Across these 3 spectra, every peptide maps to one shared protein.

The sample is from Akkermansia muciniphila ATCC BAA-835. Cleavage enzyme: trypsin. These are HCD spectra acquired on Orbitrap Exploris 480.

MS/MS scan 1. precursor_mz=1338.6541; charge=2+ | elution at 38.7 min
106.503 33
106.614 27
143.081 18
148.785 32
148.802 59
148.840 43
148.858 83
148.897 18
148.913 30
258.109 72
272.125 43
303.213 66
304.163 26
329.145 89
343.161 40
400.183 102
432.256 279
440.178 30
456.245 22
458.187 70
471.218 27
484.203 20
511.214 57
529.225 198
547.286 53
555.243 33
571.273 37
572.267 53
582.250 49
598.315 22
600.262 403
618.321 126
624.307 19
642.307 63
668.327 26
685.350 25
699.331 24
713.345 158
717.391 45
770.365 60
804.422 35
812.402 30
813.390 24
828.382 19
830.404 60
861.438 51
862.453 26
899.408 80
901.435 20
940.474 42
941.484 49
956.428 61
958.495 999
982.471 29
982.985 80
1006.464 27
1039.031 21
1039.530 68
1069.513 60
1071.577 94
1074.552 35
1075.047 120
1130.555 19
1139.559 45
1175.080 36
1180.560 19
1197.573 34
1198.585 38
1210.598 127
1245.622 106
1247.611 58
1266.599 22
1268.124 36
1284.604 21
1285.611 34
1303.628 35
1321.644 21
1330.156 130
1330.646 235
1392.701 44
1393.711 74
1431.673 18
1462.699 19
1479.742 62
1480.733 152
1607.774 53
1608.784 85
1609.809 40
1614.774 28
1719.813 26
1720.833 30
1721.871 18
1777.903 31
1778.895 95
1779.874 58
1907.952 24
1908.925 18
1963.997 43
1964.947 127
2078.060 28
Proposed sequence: AADAAEAIGEGLQSFC(+71.04)IPGSVADERK (90%)
Fragment ions:
958.50 y9+
600.26 b7+
432.26 y3+
529.23 b6+
713.35 b8+
618.32 y5+
1245.62 y11+
400.18 b5+
1071.58 y10+
329.15 b4+
1608.78 y14+ isotope
899.41 b10+
1393.71 y12+ isotope
258.11 b3+
303.21 y2+
1479.74 y13+
956.43 b11+
770.37 b9+
1069.51 b12+
511.21 b6-H2O+
1607.77 y14+
547.29 y4+
572.27 a7+
861.44 y8+
941.48 y9-H2O+ isotope
582.25 b7-H2O+
717.39 y6+
1392.70 y12+
272.13 internal AAE
940.47 y9-H2O+
343.16 internal AAEA
1198.59 b13+ isotope
804.42 y7+
1074.55 y20++
1197.57 b13+
1777.90 y16+
982.47 y18++
685.35 a8+
1266.60 b14-H2O+
1039.03 y19++
1284.60 b14+
1130.56 y21-NH3++
1462.70 y13-NH3+
1180.56 b13-NH3+
1431.67 b15+
143.08 b2+

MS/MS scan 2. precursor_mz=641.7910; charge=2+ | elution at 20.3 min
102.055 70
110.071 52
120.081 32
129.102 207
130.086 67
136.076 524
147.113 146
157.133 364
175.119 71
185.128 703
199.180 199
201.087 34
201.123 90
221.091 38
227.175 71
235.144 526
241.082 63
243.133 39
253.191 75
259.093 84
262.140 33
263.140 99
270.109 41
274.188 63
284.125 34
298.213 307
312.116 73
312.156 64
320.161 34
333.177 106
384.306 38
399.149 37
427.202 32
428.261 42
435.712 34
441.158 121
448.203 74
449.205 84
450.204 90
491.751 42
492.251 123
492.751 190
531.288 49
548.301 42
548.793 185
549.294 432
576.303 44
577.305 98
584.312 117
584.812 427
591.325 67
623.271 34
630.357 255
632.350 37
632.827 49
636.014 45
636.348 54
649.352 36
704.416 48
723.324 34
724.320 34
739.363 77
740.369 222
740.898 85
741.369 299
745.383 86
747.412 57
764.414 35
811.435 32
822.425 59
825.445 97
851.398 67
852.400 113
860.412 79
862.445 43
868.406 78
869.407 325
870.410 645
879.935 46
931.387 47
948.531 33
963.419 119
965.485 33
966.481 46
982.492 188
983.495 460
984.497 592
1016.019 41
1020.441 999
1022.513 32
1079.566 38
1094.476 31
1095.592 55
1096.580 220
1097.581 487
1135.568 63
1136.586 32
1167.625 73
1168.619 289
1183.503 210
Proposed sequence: VYGCDDVREGVA (98%)
Fragment ions:
1020.44 y10+
235.14 a2+
136.08 imm Y
630.36 y6+
1183.50 y11+
963.42 y9+
263.14 b2+
745.38 y7+
860.41 y8+
102.06 imm E
531.29 y5+
320.16 b3+

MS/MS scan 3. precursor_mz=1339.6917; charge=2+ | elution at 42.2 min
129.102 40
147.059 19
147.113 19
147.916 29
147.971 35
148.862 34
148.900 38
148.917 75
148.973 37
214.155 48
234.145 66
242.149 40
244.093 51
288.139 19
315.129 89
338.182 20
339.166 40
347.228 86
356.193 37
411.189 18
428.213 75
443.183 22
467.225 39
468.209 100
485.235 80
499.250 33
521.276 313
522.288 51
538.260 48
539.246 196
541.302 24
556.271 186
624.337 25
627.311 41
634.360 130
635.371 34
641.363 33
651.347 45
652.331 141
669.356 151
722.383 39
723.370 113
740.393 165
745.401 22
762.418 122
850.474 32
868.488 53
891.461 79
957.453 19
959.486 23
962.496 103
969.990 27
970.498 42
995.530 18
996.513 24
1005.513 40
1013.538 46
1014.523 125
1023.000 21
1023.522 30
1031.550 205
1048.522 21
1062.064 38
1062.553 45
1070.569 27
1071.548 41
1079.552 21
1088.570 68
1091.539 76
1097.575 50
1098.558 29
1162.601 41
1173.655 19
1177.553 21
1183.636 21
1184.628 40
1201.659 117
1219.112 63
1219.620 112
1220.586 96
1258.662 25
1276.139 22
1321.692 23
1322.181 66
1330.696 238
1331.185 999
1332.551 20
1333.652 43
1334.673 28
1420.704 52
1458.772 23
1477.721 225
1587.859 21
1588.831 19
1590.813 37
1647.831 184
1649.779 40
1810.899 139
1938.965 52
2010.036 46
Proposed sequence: QINEALAKYGIGSIEEAEQLC(+71.04)LSK (90%)
Fragment ions:
1331.19 p-NH3++
521.28 y4+
1330.70 p-H2O++
1477.72 y13+
1031.55 b9+
539.25 b5-NH3+
556.27 b5+
1647.83 y15+
740.39 b7+
669.36 b6+
652.33 b6-NH3+
1810.90 y16+
634.36 y5+
1014.52 b9-NH3+
762.42 y6+
1201.66 b11+
723.37 b7-NH3+
1219.62 y22++ isotope
962.50 y8+
468.21 b4-NH3+
1220.59 y10+
315.13 internal NEA
347.23 y3+
485.24 b4+
891.46 y7+
1091.54 y9+
428.21 internal INEA
1088.57 b10+
234.15 y2+
1219.11 y22++
868.49 b8+
1420.70 y12+
1938.97 y17+
244.09 internal NE
1097.58 y20++
538.26 b5-H2O+
214.16 a2+
2010.04 y18+
1013.54 b9-H2O+
651.35 b6-H2O+
1333.65 y11+
970.50 y17++ isotope
1071.55 b10-NH3+
129.10 y1-H2O+
339.17 b3-NH3+
242.15 b2+
1005.51 y18++
1184.63 b11-NH3+
722.38 b7-H2O+
467.23 b4-H2O+
1062.06 y19++
1590.81 y14+
356.19 b3+
641.36 a6+
850.47 b8-H2O+
969.99 y17++
1070.57 b10-H2O+
1258.66 b12+
996.51 y18-H2O++
745.40 y6-NH3+
1023.00 b19++
1079.55 b20++
1183.64 b11-H2O+
338.18 b3-H2O+
288.14 internal LC(+71.04)
147.11 y1+
1173.66 a11+

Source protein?
GGGtGRT protein (Amuc_1903, B2UNK1).

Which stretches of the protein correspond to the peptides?
QINEALAKYGIGSIEEAEQLCLSK (13-36), AADAAEAIGEGLQSFCIPGSVADERK (74-99), VYGCDDVREGVA (202-213).

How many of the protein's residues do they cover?
The peptides include 62 of the 335 residues of the protein (19%).